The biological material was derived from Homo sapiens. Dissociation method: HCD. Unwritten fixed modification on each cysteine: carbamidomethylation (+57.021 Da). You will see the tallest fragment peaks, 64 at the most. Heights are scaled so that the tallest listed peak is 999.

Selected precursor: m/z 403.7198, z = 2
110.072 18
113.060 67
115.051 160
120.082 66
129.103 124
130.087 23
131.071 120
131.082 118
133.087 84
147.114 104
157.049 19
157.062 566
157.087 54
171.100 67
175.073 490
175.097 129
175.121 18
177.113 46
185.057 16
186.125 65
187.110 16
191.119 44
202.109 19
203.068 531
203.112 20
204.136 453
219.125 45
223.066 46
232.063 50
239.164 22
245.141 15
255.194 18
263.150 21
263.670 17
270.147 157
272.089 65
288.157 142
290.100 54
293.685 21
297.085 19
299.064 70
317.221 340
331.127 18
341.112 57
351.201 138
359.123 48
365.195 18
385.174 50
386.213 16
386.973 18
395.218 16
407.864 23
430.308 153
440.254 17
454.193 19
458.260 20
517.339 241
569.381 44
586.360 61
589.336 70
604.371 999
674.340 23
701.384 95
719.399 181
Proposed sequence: SDSSLLGK
Posterior probability: 99%
Chemical formula: C33H59N9O14; Monoisotopic mass: 805.4181 Da; Share of listed intensity explained: 66%; Organism: Homo sapiens; Measured neutral mass: 805.425 Da; Residues whose order the peaks leave open: none
Ions assigned: 129.10: y(1)-H2O | 130.09: y(1)-NH3 | 147.11: y(1) | 175.07: a(2) | 185.06: b(2)-H2O | 186.13: y(2)-H2O | 187.11: y(2)-NH3 | 203.07: b(2) | 204.14: y(2) | 270.15: internal SSL-H2O | 272.09: b(3)-H2O | 288.16: internal SSL | 290.10: b(3) | 293.69: y(6)-H2O²⁺ | 317.22: y(3) | 351.20: y(7)-H2O²⁺ | 359.12: b(4)-H2O | 430.31: y(4) | 517.34: y(5) | 586.36: y(6)-H2O | 604.37: y(6) | 701.38: y(7)-H2O | 719.40: y(7)